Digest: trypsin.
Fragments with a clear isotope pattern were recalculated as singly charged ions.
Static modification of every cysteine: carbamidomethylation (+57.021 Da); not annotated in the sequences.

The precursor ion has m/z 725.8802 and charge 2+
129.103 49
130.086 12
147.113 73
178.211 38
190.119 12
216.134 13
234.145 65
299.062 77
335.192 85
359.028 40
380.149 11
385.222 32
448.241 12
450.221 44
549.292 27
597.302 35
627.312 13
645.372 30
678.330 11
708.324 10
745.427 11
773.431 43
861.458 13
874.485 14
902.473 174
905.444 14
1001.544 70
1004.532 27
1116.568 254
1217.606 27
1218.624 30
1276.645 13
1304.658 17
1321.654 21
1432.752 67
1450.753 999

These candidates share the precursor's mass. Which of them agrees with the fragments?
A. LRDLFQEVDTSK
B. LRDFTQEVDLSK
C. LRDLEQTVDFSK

A, sequence LRDLFQEVDTSK. b and y ions with a match: 14 for A, 5 for B and 5 for C.

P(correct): 99%
Peaks accounted for:
y1-H2O	129.103
y1-NH3	130.086
y1	147.113
y2-H2O	216.134
y2	234.145
y3	335.192
b3	385.222
y4	450.221
y5	549.292
b5	645.372
y6	678.330
b6	773.431
a7	874.485
b7	902.473
b8	1001.544
b9	1116.568
b10	1217.606
b11	1304.658
p	1450.753